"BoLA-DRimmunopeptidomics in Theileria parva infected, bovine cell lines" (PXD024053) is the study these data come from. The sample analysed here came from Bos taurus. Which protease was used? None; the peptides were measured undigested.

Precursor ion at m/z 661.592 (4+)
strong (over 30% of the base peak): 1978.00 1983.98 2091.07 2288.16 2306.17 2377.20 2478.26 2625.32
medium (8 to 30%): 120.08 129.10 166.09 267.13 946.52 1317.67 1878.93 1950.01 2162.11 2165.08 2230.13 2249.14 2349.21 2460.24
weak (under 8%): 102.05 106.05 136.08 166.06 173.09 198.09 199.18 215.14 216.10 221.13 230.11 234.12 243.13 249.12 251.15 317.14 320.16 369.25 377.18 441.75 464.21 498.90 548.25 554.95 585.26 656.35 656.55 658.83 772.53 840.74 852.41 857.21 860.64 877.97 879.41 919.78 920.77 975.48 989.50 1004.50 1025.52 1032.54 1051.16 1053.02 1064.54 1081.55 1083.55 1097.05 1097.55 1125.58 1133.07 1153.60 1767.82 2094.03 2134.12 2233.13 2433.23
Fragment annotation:
166.09 y1
267.13 y2
1133.07 y21^2+
251.15 b2
946.52 b8
1878.93 b16
1978.00 b17
989.50 b17^2+
2091.07 b18
2162.11 b19
1081.55 b19^2+
2249.14 b20
2306.17 b21
1153.60 b21^2+
2377.20 b22
2478.26 b23
249.12 y2-18
320.16 y3-18
377.18 y4-18
464.21 y5-18
2288.16 b21-18
2460.24 b23-18
1950.01 a17
2134.12 a19
2349.21 a22
173.09 internal AT
198.09 internal ASG-18
216.10 internal ASG
230.11 internal GAT
317.14 internal SGAT
120.08 immonium F
136.08 immonium Y
Candidate: IHQKRAPDFHDKYGNAVLASGATF
How sure: 90%
Also possible: none close
Elemental formula: C119H179N35O34; Monoisotopic mass: 2642.3354 Da; Share of listed intensity explained: 65%; Residues the ladder does not order: I1-H2, K4-D8, F9-A16